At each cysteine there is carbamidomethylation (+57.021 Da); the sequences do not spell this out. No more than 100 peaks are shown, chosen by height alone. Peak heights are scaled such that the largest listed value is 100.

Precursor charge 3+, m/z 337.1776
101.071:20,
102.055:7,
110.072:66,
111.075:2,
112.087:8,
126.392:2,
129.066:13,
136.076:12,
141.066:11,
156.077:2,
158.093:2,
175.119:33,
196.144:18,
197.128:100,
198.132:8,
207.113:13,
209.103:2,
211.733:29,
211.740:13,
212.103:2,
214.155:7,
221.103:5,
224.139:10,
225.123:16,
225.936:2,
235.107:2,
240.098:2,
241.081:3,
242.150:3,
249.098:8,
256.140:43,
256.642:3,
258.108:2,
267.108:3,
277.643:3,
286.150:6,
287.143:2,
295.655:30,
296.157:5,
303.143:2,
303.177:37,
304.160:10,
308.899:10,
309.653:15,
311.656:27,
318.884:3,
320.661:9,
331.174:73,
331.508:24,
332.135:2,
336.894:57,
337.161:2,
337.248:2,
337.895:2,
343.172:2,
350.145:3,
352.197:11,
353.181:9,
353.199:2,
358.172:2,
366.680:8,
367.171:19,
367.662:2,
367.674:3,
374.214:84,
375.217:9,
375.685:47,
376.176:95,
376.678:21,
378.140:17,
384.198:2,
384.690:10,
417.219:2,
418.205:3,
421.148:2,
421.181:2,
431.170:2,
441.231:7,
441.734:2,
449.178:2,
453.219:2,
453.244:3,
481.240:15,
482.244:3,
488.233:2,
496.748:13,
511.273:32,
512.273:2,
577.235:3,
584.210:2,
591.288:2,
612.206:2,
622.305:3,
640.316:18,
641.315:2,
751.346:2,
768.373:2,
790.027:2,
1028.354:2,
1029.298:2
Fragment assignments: 175.119: y1; 303.177: y2; 374.214: y3; 511.273: y4; 256.140: y4++; 640.316: y5; 320.661: y5++; 768.373: y6; 384.690: y6++; 441.231: y7++; 242.150: b2; 418.205: b7++; 158.093: y1-NH3; 286.150: y2-NH3; 622.305: y5-H2O; 311.656: y5-H2O++; 751.346: y6-NH3; 375.685: y6-H2O++; 376.176: y6-NH3++; 224.139: b2-H2O; 225.123: b2-NH3; 352.197: b3-H2O; 353.181: b3-NH3; 481.240: b4-H2O; 309.653: b5-H2O++; 101.071: a1; 214.155: a2; 331.174: p-H2O+++; 209.103: internal HA; 240.098: internal QE-H2O; 249.098: internal EH-H2O; 258.108: internal QE; 267.108: internal EH; 337.161: internal HAQ; 102.055: imm E; 110.072: imm H; 112.087: imm R-NH3; 111.075: imm H 13C; 256.642: y4++ 13C; 331.508: p-H2O+++ 13C; 353.199: b3-H2O 13C; 375.217: y3 13C; 376.678: y6-NH3++ 13C; 441.734: y7++ 13C; 482.244: b4-H2O 13C; 512.273: y4 13C; 641.315: y5 13C
Leading candidate: QLQEHAQR - confident, 99%
Elemental formula: C41H68N16O14; Error: +0.9 ppm; Matched intensity: 64%; Cleavages seen: 7 of 7; Protein match: Zinc finger and BTB domain-containing protein 1 (ZBTB1, Q9Y2K1); Location: 462-469; Protein's organism: Homo sapiens; Measured neutral mass: 1008.511 Da

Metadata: The biological material was derived from Homo sapiens. Digested with trypsin. Fragmentation used: HCD.